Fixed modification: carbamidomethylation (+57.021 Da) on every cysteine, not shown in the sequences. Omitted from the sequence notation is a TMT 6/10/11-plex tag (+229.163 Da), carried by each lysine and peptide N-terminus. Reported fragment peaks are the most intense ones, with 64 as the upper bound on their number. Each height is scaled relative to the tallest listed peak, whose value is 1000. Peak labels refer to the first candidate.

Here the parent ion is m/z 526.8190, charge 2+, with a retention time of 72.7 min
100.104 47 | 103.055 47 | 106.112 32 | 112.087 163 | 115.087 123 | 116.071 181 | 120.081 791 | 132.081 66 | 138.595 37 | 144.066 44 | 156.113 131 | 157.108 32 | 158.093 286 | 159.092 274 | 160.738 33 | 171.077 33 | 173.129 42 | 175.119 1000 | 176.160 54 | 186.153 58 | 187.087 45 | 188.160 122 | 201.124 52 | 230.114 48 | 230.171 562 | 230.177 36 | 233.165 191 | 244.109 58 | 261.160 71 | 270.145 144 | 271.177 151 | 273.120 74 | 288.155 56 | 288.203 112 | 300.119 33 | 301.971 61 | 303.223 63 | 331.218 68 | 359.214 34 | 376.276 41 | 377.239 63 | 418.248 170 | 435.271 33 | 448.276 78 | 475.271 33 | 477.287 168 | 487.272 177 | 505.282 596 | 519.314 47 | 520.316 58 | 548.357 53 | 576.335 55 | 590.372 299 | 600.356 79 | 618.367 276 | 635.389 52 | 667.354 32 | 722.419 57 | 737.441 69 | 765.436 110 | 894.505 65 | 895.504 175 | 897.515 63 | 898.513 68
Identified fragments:
mz,ion
175.119,y1
288.203,y2
435.271,y3
548.357,y4
635.389,y5
722.419,y6
331.218,b1
418.248,b2
505.282,b3
618.367,b4
765.436,b5
157.108,y1-H2O
158.093,y1-NH3
271.177,y2-NH3
487.272,b3-H2O
600.356,b4-H2O
303.223,a1
477.287,a3
590.372,a4
737.441,a5
173.129,int. SI-CO
201.124,int. SI
233.165,int. IF-CO
261.160,int. IF
270.145,int. SSI-H2O
288.155,int. SSI
112.087,imm. R-NH3
120.081,imm. F
230.171,tag ion
Top hit: TSSIFLR [0.95]
Mods: only the fixed ones; Formula: C45[13C]4H82N11[15N]O13; Theoretical neutral mass: 1051.6229 Da; Mass error: +0.5 ppm; Intensity explained: 71%; Bonds covered: 6 of 6

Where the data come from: Source organism: Drosophila melanogaster. Experimental condition: material: whole embryos; time: 3-5 h after egg laying (post-MZT); extract: iPOND streptavidin pull-down of EdU-labelled nascent chromatin; multiplexed conditions: EdU pulse and thymidine chase replicates. The digesting enzyme was trypsin. The fragments were produced by HCD.